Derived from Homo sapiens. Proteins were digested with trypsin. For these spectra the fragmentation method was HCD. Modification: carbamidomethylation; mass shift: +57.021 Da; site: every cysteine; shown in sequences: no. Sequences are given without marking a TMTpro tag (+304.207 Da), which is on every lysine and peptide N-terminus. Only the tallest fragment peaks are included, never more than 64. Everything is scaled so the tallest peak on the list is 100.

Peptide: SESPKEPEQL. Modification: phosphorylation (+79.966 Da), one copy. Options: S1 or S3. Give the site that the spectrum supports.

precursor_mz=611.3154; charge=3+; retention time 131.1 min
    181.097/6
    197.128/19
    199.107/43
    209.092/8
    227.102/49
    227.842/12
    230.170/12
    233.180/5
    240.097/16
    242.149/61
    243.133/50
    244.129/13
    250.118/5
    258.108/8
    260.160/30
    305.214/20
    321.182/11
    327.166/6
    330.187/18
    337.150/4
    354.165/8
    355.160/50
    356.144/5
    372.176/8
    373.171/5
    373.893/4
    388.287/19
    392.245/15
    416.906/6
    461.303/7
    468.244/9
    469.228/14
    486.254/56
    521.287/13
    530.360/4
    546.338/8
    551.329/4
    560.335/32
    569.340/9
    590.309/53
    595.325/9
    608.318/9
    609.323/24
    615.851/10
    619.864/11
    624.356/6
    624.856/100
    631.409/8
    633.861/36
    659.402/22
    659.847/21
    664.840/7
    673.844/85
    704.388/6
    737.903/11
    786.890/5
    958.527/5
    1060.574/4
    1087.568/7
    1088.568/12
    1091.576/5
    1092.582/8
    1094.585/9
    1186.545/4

Evidence: b1 at 392.245 and b2 at 521.287. Fits S3. Does not fit S1. The peptide is SES(ph)PKEPEQL, with the modification on S3.

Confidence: confident
Labelled peaks: 260.160 y2, 486.254 y4, 392.245 b1, 521.287 b2, 609.323 b5 2+, 673.844 b6 2+, 786.890 b8 2+, 242.149 y2-H2O, 243.133 y2-NH3, 372.176 y3-NH3, 468.244 y4-H2O, 469.228 y4-NH3, 590.309 b3-H3PO4, 560.335 b5-H3PO4 2+, 624.856 b6-H3PO4 2+, 664.840 b6-H2O 2+, 737.903 b8-H3PO4 2+, 199.107 EP-CO internal, 209.092 EP-H2O internal, 227.102 EP internal, 240.097 EQ-H2O internal, 258.108 EQ internal, 337.150 PEQ-H2O internal, 355.160 PEQ internal, 356.144 EPE internal, 530.360 PK internal, 659.402 PKE internal, 305.214 tag ion